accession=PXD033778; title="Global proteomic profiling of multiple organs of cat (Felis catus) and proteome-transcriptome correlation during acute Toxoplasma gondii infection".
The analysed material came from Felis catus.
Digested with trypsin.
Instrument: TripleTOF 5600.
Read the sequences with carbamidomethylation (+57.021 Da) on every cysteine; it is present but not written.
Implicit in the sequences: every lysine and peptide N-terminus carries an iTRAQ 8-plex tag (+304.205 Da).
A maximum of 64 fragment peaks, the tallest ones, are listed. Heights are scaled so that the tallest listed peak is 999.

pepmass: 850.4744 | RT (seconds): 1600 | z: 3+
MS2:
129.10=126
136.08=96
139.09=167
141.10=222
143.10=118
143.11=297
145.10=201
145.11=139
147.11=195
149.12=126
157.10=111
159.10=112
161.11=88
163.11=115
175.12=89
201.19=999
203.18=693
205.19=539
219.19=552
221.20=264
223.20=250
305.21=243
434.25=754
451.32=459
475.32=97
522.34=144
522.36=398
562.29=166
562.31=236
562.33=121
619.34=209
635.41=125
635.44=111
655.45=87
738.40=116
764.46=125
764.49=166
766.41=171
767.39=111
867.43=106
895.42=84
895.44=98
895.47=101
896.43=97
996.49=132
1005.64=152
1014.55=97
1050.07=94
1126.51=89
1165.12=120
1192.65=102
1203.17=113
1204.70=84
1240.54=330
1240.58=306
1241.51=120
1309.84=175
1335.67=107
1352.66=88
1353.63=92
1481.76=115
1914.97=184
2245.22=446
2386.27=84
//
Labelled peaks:
  305.21 cleaved tag
  434.25 b1
  451.32 y1
  522.36 y2
  562.31 b2
  619.34 b3
  635.44 y3
  655.45 y6++
  764.49 y4
  766.41 b4
  895.44 b5
  996.49 b6
  1014.55 b12++
  1050.07 b13++
  1240.58 b8
  1309.84 y6
  1353.63 b9
  1914.97 b11
Peptide call: EQGFETEDIKEIAK [high, 99%]
Precursor error: -5.4 ppm
Bonds covered: 12 of 13
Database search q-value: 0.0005
From protein: Adenosine kinase (ADK, A0ABI8A0C3)
Protein positions: 279-292
Taxon: Felis catus
Order not fixed by the main ion series: E7-D8